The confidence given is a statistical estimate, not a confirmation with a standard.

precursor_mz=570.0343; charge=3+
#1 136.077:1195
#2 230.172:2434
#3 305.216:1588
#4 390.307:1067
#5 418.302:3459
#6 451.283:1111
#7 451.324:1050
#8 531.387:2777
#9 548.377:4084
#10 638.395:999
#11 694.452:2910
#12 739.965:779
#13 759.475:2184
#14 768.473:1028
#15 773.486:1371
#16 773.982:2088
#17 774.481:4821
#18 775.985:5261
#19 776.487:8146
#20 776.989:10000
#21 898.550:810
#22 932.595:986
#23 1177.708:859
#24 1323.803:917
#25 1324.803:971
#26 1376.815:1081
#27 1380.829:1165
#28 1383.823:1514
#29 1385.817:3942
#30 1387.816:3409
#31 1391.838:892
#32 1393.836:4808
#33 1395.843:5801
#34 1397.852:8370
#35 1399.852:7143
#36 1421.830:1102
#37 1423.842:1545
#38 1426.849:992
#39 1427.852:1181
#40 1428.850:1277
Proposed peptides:
1. (tmtpro)-LIYVRPNPK(tmtpro)	99%
Modified residues: a TMTpro tag on the N-terminus and a TMTpro tag on K9
Monoisotopic mass: 1707.0693 Da
Matched intensity: 21%
Backbone bonds with an ion: 6 of 8
Protein: Integrator complex subunit 6 (Ints6, Q6PCM2)
Neutral mass: 1707.081 Da
Identified fragments: immonium Y at 136.077; intact tag at 305.216; a1+ at 390.307; b1+ at 418.302; y1+ at 451.324; b2+ at 531.387; y2+ at 548.377; b3+ at 694.452; y4+ at 759.475; y5-NH3+ at 898.550; b5-NH3+ at 932.595; y7+ at 1177.708

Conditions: The sample was prepared from Mus musculus. Experimental condition: run type: fraction series; material: cerebellum; fraction: 42. For digestion, trypsin was used. Acquisition details: instrument Orbitrap Exploris 480, fragmentation HCD.